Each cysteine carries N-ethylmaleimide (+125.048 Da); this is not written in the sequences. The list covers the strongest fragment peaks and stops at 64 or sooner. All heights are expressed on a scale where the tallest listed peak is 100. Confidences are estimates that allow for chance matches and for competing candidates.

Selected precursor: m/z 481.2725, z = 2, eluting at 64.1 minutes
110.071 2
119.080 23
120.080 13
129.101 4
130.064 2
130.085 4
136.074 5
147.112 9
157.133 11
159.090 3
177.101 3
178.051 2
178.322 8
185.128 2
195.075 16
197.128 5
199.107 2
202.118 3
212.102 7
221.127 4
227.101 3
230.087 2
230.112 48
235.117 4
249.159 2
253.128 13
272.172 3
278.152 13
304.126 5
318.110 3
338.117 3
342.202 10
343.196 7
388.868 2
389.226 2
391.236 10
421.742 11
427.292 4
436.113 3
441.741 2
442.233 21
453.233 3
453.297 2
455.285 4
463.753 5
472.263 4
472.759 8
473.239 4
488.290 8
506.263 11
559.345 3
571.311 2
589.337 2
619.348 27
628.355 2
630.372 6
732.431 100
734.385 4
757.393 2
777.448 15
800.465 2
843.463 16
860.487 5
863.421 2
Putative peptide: TQLLDIMK - 0.99
Elemental formula: C42H76N10O13S | Error: -1.0 ppm | Bond coverage: 7 of 7 | Order taken from the database: none
Assignments: {"732.431": "y6+", "230.112": "b2+", "619.348": "y5+", "843.463": "y7-NH3+", "278.152": "y2+", "421.742": "y7-H2O++", "506.263": "y4+", "391.236": "y3+", "342.202": "internal LLD", "147.112": "y1+", "472.759": "p-NH3++", "343.196": "b3+", "212.102": "b2-H2O+", "860.487": "y7+", "472.263": "p-H2O++", "473.239": "internal LDIM", "455.285": "internal LLDI", "129.101": "y1-H2O+", "130.085": "y1-NH3+", "202.118": "a2+", "571.311": "b5+"}

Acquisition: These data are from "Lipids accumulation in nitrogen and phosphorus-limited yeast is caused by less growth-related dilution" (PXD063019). The study covers Yarrowia lipolytica and Rhodotorula toruloides. Experimental condition: strain: IFO0880; material: cells; method: label-free data-dependent acquisition, Orbitrap Fusion Lumos. Enzymatic digestion was performed using trypsin. Which fragmentation method? HCD.